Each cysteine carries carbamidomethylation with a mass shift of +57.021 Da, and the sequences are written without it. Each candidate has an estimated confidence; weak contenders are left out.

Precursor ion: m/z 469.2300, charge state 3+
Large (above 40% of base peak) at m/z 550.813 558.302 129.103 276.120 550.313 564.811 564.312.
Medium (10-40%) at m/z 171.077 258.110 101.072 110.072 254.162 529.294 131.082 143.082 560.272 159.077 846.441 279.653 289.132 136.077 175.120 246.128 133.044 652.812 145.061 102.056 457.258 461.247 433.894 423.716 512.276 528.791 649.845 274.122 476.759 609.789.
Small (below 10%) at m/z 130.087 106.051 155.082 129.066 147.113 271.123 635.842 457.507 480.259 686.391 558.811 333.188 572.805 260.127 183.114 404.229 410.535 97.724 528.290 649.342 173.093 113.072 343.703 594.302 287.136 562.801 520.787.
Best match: TGQCLCKPGATGR, probability 99%
Modifications: only the fixed ones
Molecular formula: C55H96N20O19S2
Precursor error: +5.7 ppm
Protein match: Laminin EGF-like domain-containing protein (NEMVEDRAFT_v1g110987, A7SAG8)
Protein's organism: Nematostella vectensis
Peaks accounted for: immonium Q = 101.072, a2 = 131.082, immonium C(cam) = 133.044, b2 = 159.077, y1 = 175.120, y6²⁺ = 279.653, b3 = 287.136, y3 = 333.188, y7²⁺ = 343.703, y4 = 404.229, y8²⁺ = 423.716, y5 = 461.247, y9²⁺ = 480.259, y6 = 558.302, y10²⁺ = 560.272, y12²⁺ = 652.812, y7 = 686.391, y8 = 846.441

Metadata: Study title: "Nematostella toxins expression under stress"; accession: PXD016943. The sample is from Nematostella vectensis. Conditions of this sample: material: whole polyps (3 females pooled); strain: North Carolina population; treatment: control (20 °C, normal conditions). The enzyme used for digestion was trypsin. Instrument: Q Exactive; fragmentation: HCD.